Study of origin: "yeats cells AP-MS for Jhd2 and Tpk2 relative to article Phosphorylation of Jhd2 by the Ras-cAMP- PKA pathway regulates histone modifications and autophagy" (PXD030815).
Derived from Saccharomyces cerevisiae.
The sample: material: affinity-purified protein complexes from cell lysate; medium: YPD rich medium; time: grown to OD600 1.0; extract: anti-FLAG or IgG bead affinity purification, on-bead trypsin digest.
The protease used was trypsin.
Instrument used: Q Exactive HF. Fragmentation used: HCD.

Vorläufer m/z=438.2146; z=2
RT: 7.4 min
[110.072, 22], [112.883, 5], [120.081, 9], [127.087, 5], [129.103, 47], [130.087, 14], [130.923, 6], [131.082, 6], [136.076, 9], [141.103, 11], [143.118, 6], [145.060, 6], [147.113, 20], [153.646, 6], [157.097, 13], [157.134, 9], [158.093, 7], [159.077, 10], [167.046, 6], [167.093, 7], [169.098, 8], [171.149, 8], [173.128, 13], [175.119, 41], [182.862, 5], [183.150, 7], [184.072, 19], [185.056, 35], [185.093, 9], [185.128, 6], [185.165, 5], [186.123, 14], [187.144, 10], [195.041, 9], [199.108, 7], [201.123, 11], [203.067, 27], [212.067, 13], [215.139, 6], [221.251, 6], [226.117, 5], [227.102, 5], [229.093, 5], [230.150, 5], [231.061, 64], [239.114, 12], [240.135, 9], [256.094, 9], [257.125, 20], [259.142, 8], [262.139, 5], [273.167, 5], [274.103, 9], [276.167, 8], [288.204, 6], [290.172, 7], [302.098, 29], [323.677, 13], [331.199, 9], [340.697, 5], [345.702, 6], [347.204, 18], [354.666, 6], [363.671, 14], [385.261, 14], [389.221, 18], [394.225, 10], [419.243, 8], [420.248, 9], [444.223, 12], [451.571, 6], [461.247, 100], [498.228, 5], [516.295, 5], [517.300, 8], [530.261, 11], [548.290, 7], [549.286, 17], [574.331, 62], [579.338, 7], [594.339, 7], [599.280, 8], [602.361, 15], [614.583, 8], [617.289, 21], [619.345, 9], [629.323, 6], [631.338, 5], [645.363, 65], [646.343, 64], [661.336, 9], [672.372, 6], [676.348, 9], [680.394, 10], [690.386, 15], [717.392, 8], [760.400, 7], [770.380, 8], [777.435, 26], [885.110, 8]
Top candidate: DDALNATR (99%)
Modifications: none; Chemical formula: C34H58N12O15; Precursor mass error: +0.2 ppm; Intensity explained: 33%; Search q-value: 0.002; Protein match: Heat shock protein 60, mitochondrial (HSP60, P19882); Protein positions: 419-426; Residues whose order the peaks leave open: none
Peak assignments: y1 (175.12), y2 (276.17), y3 (347.20), y4 (461.25), y5 (574.33), y6 (645.36), y7 (760.40), b2 (231.06), b3 (302.10), y1-NH3 (158.09), y2-NH3 (259.14), y4-NH3 (444.22), a2 (203.07), a3 (274.10)